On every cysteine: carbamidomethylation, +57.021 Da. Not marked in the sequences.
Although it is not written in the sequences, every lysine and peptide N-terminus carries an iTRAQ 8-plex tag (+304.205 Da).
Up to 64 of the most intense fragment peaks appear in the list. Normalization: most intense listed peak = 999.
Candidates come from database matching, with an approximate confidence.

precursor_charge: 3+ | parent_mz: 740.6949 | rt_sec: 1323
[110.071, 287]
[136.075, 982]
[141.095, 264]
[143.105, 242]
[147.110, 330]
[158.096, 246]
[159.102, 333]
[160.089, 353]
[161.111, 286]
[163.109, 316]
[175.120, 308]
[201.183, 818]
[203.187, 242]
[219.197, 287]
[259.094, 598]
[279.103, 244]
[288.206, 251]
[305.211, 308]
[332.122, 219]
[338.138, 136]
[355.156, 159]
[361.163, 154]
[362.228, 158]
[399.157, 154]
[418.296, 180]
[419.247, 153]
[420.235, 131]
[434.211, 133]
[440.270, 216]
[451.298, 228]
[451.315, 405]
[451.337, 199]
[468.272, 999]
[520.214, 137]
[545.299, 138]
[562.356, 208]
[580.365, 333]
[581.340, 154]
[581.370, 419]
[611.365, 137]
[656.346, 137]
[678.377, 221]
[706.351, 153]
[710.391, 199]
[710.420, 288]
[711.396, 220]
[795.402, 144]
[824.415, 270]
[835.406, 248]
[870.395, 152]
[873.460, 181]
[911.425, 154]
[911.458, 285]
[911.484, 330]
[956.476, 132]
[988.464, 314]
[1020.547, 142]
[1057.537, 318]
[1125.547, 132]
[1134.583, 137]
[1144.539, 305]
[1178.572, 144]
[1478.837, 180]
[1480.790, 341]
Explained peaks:
451.315 y1+ +K
580.365 y2+ +E
824.415 y4+ +DE
911.458 y5+ +S
468.272 b1+ +Y
581.370 b2+ +I
710.391 b3+ +E
873.460 b4+ +Y
562.356 y2-H2O+
1144.539 b7-H2O+
440.270 a1+
136.075 Imm-Y
305.211 whole tag
Call: YIEYDSSFSDEEK
How sure: 99%
Runners-up: nothing close
Chemical formula: C85[13C]14H146N20[15N]2O35 | Monoisotopic mass: 2219.0731 Da | Precursor error: -4.6 ppm | Bond coverage: 8 of 12 | Neutral mass: 2219.063 Da | Residues whose order the peaks leave open: D5-F8, D10-E11

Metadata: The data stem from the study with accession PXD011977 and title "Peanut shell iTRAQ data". Sample origin: Arachis hypogaea. Experimental condition: run type: fraction series; material: shell; extract: high-pH reversed-phase peptide fraction; itraq channels: mixed treatment conditions. Proteolysis was carried out with trypsin. Run on TripleTOF 5600.